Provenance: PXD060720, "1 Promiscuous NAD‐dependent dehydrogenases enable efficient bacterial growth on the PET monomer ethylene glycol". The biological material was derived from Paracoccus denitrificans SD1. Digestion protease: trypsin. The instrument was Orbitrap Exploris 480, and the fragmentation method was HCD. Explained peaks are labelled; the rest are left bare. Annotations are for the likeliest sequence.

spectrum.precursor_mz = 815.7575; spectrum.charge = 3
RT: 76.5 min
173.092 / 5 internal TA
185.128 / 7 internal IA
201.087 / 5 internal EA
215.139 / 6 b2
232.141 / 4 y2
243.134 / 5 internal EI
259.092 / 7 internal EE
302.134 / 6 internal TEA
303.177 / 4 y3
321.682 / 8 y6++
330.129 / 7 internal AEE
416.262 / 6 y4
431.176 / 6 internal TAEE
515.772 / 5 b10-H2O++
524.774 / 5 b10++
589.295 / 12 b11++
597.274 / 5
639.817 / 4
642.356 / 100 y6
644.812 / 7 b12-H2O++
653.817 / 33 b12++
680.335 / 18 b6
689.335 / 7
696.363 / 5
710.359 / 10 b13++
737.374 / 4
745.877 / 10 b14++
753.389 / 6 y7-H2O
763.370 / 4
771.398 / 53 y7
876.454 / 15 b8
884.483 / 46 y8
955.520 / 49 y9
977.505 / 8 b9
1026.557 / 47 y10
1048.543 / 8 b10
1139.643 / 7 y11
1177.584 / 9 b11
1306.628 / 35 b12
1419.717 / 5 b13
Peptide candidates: {"LTEAHQPVTAEEIAALEPELAGR": "very strong"}
PTMs: none
Theoretical neutral mass: 2444.2547 Da
Precursor error: -1.7 ppm
From protein: Glycine oxidase (Pden_0041, A1AY14)
Position in protein: 103-125